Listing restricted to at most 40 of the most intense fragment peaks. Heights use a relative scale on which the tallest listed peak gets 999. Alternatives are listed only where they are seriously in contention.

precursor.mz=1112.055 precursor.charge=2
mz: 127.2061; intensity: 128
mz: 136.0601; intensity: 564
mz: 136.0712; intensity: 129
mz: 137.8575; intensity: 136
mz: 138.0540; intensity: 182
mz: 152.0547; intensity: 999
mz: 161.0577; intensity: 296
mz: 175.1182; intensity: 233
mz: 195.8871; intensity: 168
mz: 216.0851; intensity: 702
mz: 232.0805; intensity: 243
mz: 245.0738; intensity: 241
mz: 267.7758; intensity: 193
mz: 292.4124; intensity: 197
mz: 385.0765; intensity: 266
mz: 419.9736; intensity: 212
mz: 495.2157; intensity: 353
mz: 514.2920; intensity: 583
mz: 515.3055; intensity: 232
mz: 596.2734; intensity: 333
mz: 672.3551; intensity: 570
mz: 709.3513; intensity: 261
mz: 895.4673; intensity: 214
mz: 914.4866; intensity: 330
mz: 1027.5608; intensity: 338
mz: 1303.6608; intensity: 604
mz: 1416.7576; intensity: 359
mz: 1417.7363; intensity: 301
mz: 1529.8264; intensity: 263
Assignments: none
Call: no confident match
Measured neutral mass: 2222.095 Da

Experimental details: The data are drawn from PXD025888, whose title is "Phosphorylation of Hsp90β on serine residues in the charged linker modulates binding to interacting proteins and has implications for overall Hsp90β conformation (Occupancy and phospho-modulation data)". Organism: Homo sapiens. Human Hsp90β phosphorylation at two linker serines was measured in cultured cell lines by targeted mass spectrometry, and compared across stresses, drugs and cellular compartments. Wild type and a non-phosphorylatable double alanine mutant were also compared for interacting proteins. Acquisition was done on Orbitrap Fusion.